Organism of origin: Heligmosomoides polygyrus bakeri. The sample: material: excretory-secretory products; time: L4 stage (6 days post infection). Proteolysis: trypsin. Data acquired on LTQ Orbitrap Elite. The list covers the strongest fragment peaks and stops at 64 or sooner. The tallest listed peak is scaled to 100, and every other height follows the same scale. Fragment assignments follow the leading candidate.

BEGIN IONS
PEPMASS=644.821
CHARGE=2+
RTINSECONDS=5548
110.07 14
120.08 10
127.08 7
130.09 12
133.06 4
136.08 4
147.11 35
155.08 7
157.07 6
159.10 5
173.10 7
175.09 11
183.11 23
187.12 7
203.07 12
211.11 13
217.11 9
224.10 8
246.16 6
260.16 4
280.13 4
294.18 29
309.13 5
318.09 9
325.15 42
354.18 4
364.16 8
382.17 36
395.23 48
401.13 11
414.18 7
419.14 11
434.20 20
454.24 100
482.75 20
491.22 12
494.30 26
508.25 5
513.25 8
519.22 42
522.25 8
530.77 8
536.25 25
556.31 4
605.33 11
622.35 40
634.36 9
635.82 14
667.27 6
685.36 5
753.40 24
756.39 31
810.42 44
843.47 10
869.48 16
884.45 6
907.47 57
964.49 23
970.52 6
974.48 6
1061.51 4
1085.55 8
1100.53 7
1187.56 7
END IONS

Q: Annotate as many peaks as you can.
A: 120.08 is imm F, 130.09 is y1-17, 147.11 is y1, 155.08 is internal GP, 183.11 is a2, 211.11 is b2, 294.18 is y2, 325.15 is b3, 354.18 is a4, 364.16 is b4-18, 382.17 is b4, 395.23 is y3, 414.18 is internal PGMQ, 454.24 is y8(2+), 482.75 is y9(2+), 494.30 is y4, 508.25 is a6, 513.25 is internal PGMQV, 519.22 is b6-17, 530.77 is y10-18(2+), 536.25 is b6, 605.33 is y5-17, 622.35 is y5, 635.82 is p-18(2+), 753.40 is y6, 810.42 is y7, 907.47 is y8, 964.49 is y9, 1061.51 is y10-17

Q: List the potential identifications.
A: (pyro)-QVNGPGMQVTFK
ID confidence: very high

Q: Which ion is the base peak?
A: m/z 454.24 represents y8(2+), namely the last 8 residues (PGMQVTFK), charge 2+.